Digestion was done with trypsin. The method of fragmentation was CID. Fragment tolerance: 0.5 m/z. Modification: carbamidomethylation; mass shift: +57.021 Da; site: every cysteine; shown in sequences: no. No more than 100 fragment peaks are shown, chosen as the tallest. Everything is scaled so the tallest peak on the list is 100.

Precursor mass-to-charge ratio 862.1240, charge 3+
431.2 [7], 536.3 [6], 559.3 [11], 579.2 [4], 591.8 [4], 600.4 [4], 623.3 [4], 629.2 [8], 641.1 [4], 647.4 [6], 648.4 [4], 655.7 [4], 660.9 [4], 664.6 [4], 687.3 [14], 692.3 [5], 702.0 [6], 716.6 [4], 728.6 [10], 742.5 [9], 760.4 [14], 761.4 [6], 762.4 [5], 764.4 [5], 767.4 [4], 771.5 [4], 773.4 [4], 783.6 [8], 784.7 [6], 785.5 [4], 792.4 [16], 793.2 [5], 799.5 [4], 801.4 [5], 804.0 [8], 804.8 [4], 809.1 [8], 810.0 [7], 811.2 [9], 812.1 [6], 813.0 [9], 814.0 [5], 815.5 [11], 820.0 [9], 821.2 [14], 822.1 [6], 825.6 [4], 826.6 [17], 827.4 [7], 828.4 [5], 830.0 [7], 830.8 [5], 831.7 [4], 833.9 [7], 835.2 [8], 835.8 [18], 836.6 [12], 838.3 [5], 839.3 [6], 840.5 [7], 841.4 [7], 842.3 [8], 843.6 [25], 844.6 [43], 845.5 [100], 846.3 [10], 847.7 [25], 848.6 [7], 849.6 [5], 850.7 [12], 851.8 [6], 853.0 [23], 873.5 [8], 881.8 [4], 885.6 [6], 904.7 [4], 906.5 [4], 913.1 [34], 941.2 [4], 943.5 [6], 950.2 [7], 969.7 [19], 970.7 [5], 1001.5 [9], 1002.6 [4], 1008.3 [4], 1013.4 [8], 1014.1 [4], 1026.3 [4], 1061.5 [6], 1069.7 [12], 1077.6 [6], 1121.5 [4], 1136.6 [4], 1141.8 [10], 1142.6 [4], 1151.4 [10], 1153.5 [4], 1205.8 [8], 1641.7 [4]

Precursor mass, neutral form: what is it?
Computed: 2583.350 Da. Method: (m/z − 1.00728) × 3.

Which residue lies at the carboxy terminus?
It is arginine (R).

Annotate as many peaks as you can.
a8 = 845.5, y14++ = 913.1, y15++ = 969.7, y12++ = 792.4, b7 = 760.4, y5 = 687.3, y17++ = 1069.7, y4 = 559.3, y6 = 815.5, y11++ = 728.6, b19++ = 1141.8, y18++ = 1151.4, b7-H2O = 742.5, b9 = 1001.5, b8 = 873.5, y3 = 431.2, b6 = 647.4, y7 = 943.5, b7 13C = 761.4, y10++ = 664.6, b9 13C = 1002.6

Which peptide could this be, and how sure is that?
AIVYSIILQQQQQQQQQQQQR
Match confidence: 0.99

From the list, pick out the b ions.
b6, b7, b8, b9 and b19.